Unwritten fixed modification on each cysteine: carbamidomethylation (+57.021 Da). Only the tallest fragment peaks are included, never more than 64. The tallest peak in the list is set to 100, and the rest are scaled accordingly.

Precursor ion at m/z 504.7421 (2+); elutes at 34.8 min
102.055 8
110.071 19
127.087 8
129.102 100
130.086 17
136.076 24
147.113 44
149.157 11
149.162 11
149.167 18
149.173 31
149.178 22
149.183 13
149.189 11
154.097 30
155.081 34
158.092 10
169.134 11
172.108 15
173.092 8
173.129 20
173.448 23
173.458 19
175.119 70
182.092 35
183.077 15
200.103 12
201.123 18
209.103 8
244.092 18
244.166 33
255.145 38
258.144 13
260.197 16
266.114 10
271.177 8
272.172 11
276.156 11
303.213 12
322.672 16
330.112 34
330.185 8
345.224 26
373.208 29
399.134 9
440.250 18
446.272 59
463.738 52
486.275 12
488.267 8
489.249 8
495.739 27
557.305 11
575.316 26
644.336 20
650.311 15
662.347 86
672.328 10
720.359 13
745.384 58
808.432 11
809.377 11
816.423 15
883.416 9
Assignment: QAM[Oxidation]SETGIR
Certainty: very high, 99%
Runners-up: -
Mods: oxidation on M3
Cleavages seen: 6 of 8
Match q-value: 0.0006
Precursor neutral mass: 1007.470 Da
Order not fixed by the main ion series: Q1-A2, G7-I8
Annotation:
175.119 y1+
345.224 y3+
446.272 y4+
575.316 y5+
662.347 y6+
809.377 y7+
200.103 b2+
158.092 y1-NH3+
271.177 y2-NH3+
557.305 y5-H2O+
644.336 y6-H2O+
322.672 y6-H2O++
745.384 y7-CH4SO+
816.423 y8-CH4SO+
182.092 b2-H2O+
183.077 b2-NH3+
330.112 b3-NH3+
172.108 a2+
495.739 precursor-H2O++
102.055 imm(E)

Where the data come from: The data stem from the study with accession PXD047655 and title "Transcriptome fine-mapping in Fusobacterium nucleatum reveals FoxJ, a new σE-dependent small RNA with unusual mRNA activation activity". In terms of species, the sample is from Fusobacterium nucleatum subsp. nucleatum ATCC 23726. The sample: strain: ATCC 23726; material: cells; genome: NZ_CP028109.1. For digestion, trypsin was used. Acquired on Orbitrap Fusion with HCD.